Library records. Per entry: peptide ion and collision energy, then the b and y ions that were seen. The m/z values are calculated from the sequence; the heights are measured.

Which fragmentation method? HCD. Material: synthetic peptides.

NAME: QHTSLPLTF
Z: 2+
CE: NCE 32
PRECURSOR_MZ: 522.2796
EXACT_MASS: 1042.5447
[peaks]
166.0863 100.00 "y(1)"
266.1248 15.53 "b(2)"
267.1339 87.06 "y(2)"
332.6743 24.50 "b(6)²⁺"
367.1725 8.34 "b(3)"
380.2180 1.25 "y(3)"
439.7402 20.23 "b(8)²⁺"
454.2045 7.19 "b(4)"
477.2708 10.49 "y(4)"
567.2885 76.90 "b(5)"
664.3413 10.24 "b(6)"
777.4254 35.08 "b(7)"
778.4345 11.87 "y(7)"
878.4730 18.27 "b(8)"

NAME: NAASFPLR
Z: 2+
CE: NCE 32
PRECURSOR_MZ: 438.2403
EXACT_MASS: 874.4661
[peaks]
175.1190 21.58 "y(1)"
186.0873 37.62 "b(2)"
257.1244 13.78 "b(3)"
266.6657 0.99 "y(4)²⁺"
288.2030 1.15 "y(2)"
344.1565 1.03 "b(4)"
381.2189 4.30 "y(7)²⁺"
385.2558 49.63 "y(3)"
532.3242 27.69 "y(4)"
619.3562 84.57 "y(5)"
690.3933 100.00 "y(6)"
761.4304 13.64 "y(7)"

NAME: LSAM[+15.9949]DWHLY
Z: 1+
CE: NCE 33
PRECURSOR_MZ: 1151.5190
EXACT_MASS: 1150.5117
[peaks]
295.1652 6.74 "y(2)"
419.1959 7.28 "b(4)"
432.2242 100.00 "y(3)"
534.2228 21.95 "b(5)"
618.3035 29.74 "y(4)"
720.3021 17.99 "b(6)"
733.3304 12.35 "y(5)"
857.3610 80.76 "b(7)"
951.4029 4.34 "y(7)"
970.4451 31.54 "b(8)"
1038.4349 5.94 "y(8)"

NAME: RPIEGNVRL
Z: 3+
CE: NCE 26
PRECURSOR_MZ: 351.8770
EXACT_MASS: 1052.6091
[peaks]
132.1019 24.74 "y(1)"
254.1611 100.00 "b(2)"
288.2030 20.61 "y(2)"
367.2452 91.16 "b(3)"
387.2714 32.35 "y(3)"
461.7645 3.16 "b(8)²⁺"
496.2878 18.65 "b(4)"
501.3144 20.34 "y(4)"
553.3093 13.90 "b(5)"
558.3358 84.08 "y(5)"
667.3522 6.05 "b(6)"
687.3784 21.00 "y(6)"

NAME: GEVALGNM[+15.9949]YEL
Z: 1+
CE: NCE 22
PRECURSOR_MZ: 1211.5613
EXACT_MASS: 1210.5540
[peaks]
286.1397 2.25 "b(3)"
357.1768 5.63 "b(4)"
424.2078 1.26 "y(3)"
470.2609 8.37 "b(5)"
527.2824 3.28 "b(6)"
571.2432 12.39 "y(4)"
641.3253 15.56 "b(7)"
685.2861 26.76 "y(5)"
742.3076 63.87 "y(6)"
788.3607 58.25 "b(8)"
855.3917 93.99 "y(7)"
926.4288 69.92 "y(8)"
951.4241 65.09 "b(9)"
1025.4972 24.26 "y(9)"
1080.4667 100.00 "b(10)"

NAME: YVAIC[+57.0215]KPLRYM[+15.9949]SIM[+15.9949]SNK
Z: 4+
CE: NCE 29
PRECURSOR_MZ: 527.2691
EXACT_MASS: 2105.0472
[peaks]
131.0815 0.17 "y(2)²⁺"
147.1128 3.35 "y(1)"
261.1557 0.89 "y(2)"
263.1390 11.89 "b(2)"
334.1761 2.55 "b(3)"
348.1878 1.33 "y(3)"
447.2602 0.49 "b(4)"
457.8968 1.79 "y(11)³⁺"
495.2232 2.01 "y(4)"
500.5952 0.42 "y(12)³⁺"
553.9387 13.02 "y(13)³⁺"
581.2732 0.46 "y(9)²⁺"
591.6334 8.25 "y(14)³⁺"
607.2908 0.48 "b(5)"
608.3073 0.33 "y(5)"
615.3124 100.00 "y(15)³⁺"
615.9735 39.99 "b(15)³⁺"
637.8152 0.91 "y(10)²⁺"
648.3352 29.64 "y(16)³⁺"
686.3416 26.51 "y(11)²⁺"
695.3392 0.40 "y(6)"
749.8809 1.14 "b(12)²⁺"
750.3891 7.44 "y(12)²⁺"
830.4044 13.04 "y(13)²⁺"
886.9464 1.98 "y(14)²⁺"
922.4650 0.38 "y(15)²⁺"

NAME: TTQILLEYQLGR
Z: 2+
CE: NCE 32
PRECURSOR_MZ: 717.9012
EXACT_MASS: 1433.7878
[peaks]
175.1190 9.95 "y(1)"
203.1026 7.86 "b(2)"
232.1404 13.49 "y(2)"
331.1612 27.88 "b(3)"
345.2245 8.72 "y(3)"
444.2453 22.81 "b(4)"
473.2831 10.88 "y(4)"
557.3293 7.32 "b(5)"
636.3464 42.02 "y(5)"
765.3890 58.59 "y(6)"
878.4730 96.19 "y(7)"
991.5571 100.00 "y(8)"
1104.6411 49.51 "y(9)"
1232.6997 17.66 "y(10)"

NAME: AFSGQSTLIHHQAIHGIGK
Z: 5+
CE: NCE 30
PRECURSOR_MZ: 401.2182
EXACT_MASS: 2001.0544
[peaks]
147.1128 60.99 "y(1)"
204.1343 67.24 "y(2)"
219.1128 51.03 "b(2)"
256.1530 25.34 "y(5)²⁺"
306.1448 18.75 "b(3)"
312.6950 5.40 "y(6)²⁺"
317.2183 17.25 "y(3)"
320.8506 5.70 "y(9)³⁺"
366.5370 33.33 "y(10)³⁺"
374.2398 61.87 "y(4)"
404.2316 27.00 "y(11)³⁺"
441.9263 24.38 "y(12)³⁺"
475.6089 6.62 "y(13)³⁺"
480.7723 100.00 "y(9)²⁺"
504.6196 7.32 "y(14)³⁺"
511.2987 70.80 "y(5)"
549.3018 99.71 "y(10)²⁺"
605.8438 46.85 "y(11)²⁺"
624.3828 17.43 "y(6)"
644.3464 5.06 "y(18)³⁺"
662.3859 32.47 "y(12)²⁺"
695.4199 32.86 "y(7)"
712.9097 8.47 "y(13)²⁺"
756.4257 9.96 "y(14)²⁺"
823.4785 23.78 "y(8)"
960.5374 38.26 "y(9)"
1097.5963 9.28 "y(10)"

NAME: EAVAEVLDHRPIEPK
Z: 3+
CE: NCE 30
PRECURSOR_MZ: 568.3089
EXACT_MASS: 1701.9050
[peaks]
147.1128 12.68 "y(1)"
201.0870 34.35 "b(2)"
244.1656 38.50 "y(2)"
300.1554 12.18 "b(3)"
438.7561 25.05 "y(7)²⁺"
496.2696 8.98 "y(8)²⁺"
552.8116 22.34 "y(9)²⁺"
583.3450 5.11 "y(5)"
602.3458 34.40 "y(10)²⁺"
666.8671 49.71 "y(11)²⁺"
702.3857 100.00 "y(12)²⁺"
730.3806 10.97 "b(13)²⁺"
751.9199 30.42 "y(13)²⁺"
787.4385 6.32 "y(14)²⁺"
876.5050 6.49 "y(7)"
964.4734 3.31 "b(9)"
991.5320 3.85 "y(8)"

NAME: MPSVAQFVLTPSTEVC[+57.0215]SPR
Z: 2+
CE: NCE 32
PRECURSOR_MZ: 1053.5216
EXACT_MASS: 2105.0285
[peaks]
175.1190 6.27 "y(1)"
229.1005 7.38 "b(2)"
272.1717 7.29 "y(2)"
316.1326 12.13 "b(3)"
415.2010 8.00 "b(4)"
486.2381 14.90 "b(5)"
614.2966 17.29 "b(6)"
618.3028 3.76 "y(5)"
761.3651 17.83 "b(7)"
860.4335 11.68 "b(8)"
935.4251 2.16 "y(8)"
973.5176 4.69 "b(9)"
1032.4779 100.00 "y(9)"
1133.5255 46.51 "y(10)"
1246.6096 61.38 "y(11)"
1345.6780 31.25 "y(12)"
1492.7465 18.14 "y(13)"
1620.8051 2.85 "y(14)"
1691.8422 3.49 "y(15)"

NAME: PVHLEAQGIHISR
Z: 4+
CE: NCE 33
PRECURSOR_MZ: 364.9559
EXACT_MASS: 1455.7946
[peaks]
167.5973 9.61 "b(3)²⁺"
175.1190 43.04 "y(1)"
197.1284 6.77 "b(2)"
224.1394 3.63 "b(4)²⁺"
228.1380 7.71 "y(6)³⁺"
256.6506 81.74 "y(4)²⁺"
262.1510 65.28 "y(2)"
288.6606 16.48 "b(5)²⁺"
313.1927 9.47 "y(5)²⁺"
324.1792 9.07 "b(6)²⁺"
334.1874 95.21 "b(3)"
341.7034 13.96 "y(6)²⁺"
375.2350 99.27 "y(3)"
388.2085 3.89 "b(7)²⁺"
405.7327 4.60 "y(7)²⁺"
416.7192 4.48 "b(8)²⁺"
420.8984 22.27 "y(11)³⁺"
441.2512 16.38 "y(8)²⁺"
447.2714 13.89 "b(4)"
505.7725 8.19 "y(9)²⁺"
512.2939 100.00 "y(4)"
562.3146 4.64 "y(10)²⁺"
576.3140 9.00 "b(5)"
625.3780 14.04 "y(5)"
647.3511 10.17 "b(6)"
682.3995 62.99 "y(6)"
810.4581 12.10 "y(7)"
832.4312 7.64 "b(8)"
881.4952 12.70 "y(8)"
1010.5378 3.80 "y(9)"

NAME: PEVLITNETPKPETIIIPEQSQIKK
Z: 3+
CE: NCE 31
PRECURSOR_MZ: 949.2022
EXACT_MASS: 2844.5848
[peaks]
147.1128 3.67 "y(1)"
227.1026 62.89 "b(2)"
275.2078 7.58 "y(2)"
326.1711 60.99 "b(3)"
388.2918 3.97 "y(3)"
439.2551 45.02 "b(4)"
479.2718 17.42 "y(8)²⁺"
535.8138 3.00 "y(9)²⁺"
552.3392 18.69 "b(5)"
603.3824 6.16 "y(5)"
653.3868 6.35 "b(6)"
731.4410 5.60 "y(6)"
767.4298 6.02 "b(7)"
775.4091 3.17 "b(14)²⁺"
812.4694 5.91 "y(14)²⁺"
831.9510 5.10 "b(15)²⁺"
860.4836 2.87 "y(7)"
888.4931 6.63 "b(16)²⁺"
896.4724 8.80 "b(8)"
925.0433 9.15 "y(16)²⁺"
945.0352 2.95 "b(17)²⁺"
957.5364 100.00 "y(8)"
975.5671 5.76 "y(17)²⁺"
997.5201 10.19 "b(9)"
1070.6205 23.10 "y(9)"
1097.1099 6.63 "y(19)²⁺"
1147.6338 32.03 "y(20)²⁺"
1183.7045 14.31 "y(10)"
1204.1758 18.31 "y(21)²⁺"
1260.7178 15.08 "y(22)²⁺"
1310.2520 8.95 "y(23)²⁺"
1623.9316 12.49 "y(14)"
1849.0793 4.03 "y(16)"

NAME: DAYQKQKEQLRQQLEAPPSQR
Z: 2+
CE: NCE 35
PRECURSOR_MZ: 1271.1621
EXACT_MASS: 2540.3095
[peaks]
175.1190 61.43 "y(1)"
303.1775 7.64 "y(2)"
350.1347 10.93 "b(3)"
478.1932 3.85 "b(4)"
487.2623 9.60 "y(4)"
584.3151 93.21 "y(5)"
655.3522 100.00 "y(6)"
734.3468 9.52 "b(6)"
775.9235 13.21 "y(13)²⁺"
784.3948 9.41 "y(7)"
840.4448 3.78 "y(14)²⁺"
862.4418 3.31 "b(7)"
897.4789 8.92 "y(8)"
904.4923 6.85 "y(15)²⁺"
968.5216 3.62 "y(16)²⁺"
979.5081 4.23 "b(16)²⁺"
991.4843 7.90 "b(8)"
1025.5375 5.19 "y(9)"
1028.0345 5.18 "b(17)²⁺"
1032.5691 4.44 "y(17)²⁺"
1153.5961 8.07 "y(10)"
1178.1300 4.05 "y(19)²⁺"
1184.1062 4.39 "b(20)²⁺"
1213.6486 90.62 "y(20)²⁺"
1232.6270 7.54 "b(10)"
1388.7281 3.98 "b(11)"